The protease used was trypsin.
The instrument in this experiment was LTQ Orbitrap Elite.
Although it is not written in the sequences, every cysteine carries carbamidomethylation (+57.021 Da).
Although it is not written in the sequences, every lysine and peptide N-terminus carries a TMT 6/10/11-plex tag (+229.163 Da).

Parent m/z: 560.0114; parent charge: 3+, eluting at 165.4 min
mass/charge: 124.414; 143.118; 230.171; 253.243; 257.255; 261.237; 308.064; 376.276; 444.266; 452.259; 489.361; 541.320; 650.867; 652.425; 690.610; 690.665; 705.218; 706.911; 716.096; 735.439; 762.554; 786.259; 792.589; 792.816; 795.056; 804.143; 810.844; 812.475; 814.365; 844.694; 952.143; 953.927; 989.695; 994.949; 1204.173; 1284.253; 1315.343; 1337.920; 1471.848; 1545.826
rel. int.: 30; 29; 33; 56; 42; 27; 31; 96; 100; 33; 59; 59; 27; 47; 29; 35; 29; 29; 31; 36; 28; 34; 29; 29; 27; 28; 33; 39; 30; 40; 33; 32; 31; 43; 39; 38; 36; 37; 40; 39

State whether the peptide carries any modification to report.
Negative.

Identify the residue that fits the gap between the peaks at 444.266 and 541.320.
The residue mass of proline (P) is 97.053, which matches the gap of 97.054.

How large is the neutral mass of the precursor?
That works out to 1677.012 Da: (m/z − 1.00728) × 3.

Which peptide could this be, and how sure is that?
VDPLTGITYIK
Chance of being right: 99%
Other possibilities: none found

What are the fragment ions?
376.28 → y1
489.36 → y2
652.43 → y3
444.27 → b2
541.32 → b3
812.48 → b6
230.17 → intact tag